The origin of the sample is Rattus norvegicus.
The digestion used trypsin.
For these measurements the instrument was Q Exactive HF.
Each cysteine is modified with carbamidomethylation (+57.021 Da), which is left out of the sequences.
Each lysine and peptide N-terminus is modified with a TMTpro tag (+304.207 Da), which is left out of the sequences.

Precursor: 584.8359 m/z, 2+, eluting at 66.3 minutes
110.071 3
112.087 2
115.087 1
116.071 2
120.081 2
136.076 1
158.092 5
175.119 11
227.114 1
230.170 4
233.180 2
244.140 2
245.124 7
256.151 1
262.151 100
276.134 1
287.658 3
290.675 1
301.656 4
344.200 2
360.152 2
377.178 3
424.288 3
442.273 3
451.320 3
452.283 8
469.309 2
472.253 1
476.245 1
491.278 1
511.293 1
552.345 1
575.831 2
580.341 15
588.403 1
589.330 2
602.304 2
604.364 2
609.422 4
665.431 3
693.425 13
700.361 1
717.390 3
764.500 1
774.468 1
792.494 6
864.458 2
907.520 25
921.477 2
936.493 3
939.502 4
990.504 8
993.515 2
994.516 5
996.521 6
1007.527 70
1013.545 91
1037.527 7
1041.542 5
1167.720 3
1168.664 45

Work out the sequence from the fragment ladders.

In neutral form, the 2+ precursor at m/z 584.8359 has a mass of 1167.657 Da.

y series from the C-terminal end, starting value H2O + H+ (19.018):
y1 175.119: +156.101 = R
y2 262.151: +87.032 = S
y3 377.178: +115.027 = D
y4 476.245: +99.067 = V
y5 589.330: +113.085 = L/I
y6 717.390: +128.060 = Q
Subtract the last y ion from the whole peptide (MH+): 451.27 = F with the terminal +304.21

b fragments, read from the N-terminus, starting with one proton (1.007):
b1 452.283: +451.276 = F with the terminal +304.21
b2 580.341: +128.058 = Q
b3 693.425: +113.084 = L/I
b4 792.494: +99.069 = V
b5 907.520: +115.026 = D
Final b -> MH+ less water: 243.13 = possibly R + S

The peptide that matches is FQLVDSR, with a calculated mass of 1167.657 Da. These steps cannot tell L from I.

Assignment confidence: almost certain, 99%
Peak annotations: 175.119 = y1 +R, 262.151 = y2 +S, 377.178 = y3 +D, 476.245 = y4 +V, 589.330 = y5 +L, 717.390 = y6 +Q, 452.283 = b1 +F, 580.341 = b2 +Q, 693.425 = b3 +L, 792.494 = b4 +V, 907.520 = b5 +D, 158.092 = y1-NH3, 244.140 = y2-H2O, 245.124 = y2-NH3, 360.152 = y3-NH3, 700.361 = y6-NH3, 424.288 = a1, 552.345 = a2, 665.431 = a3, 764.500 = a4, 575.831 = precursor-H2O^2+, 1168.664 = precursor, 112.087 = imm R-NH3, 120.081 = imm F